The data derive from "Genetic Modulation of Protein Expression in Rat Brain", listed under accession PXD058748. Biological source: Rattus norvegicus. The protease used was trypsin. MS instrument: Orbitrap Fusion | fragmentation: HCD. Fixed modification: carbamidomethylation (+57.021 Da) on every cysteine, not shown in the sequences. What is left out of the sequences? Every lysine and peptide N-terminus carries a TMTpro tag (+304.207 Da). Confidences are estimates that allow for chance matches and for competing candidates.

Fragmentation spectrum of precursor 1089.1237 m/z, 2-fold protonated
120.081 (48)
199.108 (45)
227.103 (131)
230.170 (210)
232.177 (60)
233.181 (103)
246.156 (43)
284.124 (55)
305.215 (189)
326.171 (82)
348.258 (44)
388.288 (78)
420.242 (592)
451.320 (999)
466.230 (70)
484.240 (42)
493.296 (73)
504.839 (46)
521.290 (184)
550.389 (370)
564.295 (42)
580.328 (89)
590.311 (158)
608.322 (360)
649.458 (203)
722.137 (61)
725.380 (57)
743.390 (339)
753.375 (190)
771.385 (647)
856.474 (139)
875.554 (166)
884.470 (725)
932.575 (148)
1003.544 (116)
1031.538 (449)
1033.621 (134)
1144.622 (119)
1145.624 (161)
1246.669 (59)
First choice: DTSYLFITGPEVVK
Posterior probability: 99%
Mods: only the fixed ones; Chemical formula: C89[13C]14H163N17[15N]4O29; Calculated mass: 2176.2277 Da; Mass error: +2.4 ppm; Explained intensity: 88%; Bonds covered: 12 of 13; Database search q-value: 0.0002; Species: Rattus norvegicus
Identified fragments:
451.320: y1
884.470: b5
771.385: b4
420.242: b1
1031.538: b6
550.389: y2
608.322: b3
743.390: a4
649.458: y3
753.375: b4-H2O
305.215: tag ion
521.290: b2
875.554: y5
1145.624: b7 isotope
590.311: b3-H2O
932.575: y6
856.474: a5
1033.621: y7
227.103: int. PE
1144.622: b7
1003.544: a6
580.328: a3
326.171: int. PEV
493.296: a2
284.124: int. GPE
120.081: F immonium
199.108: int. PE-CO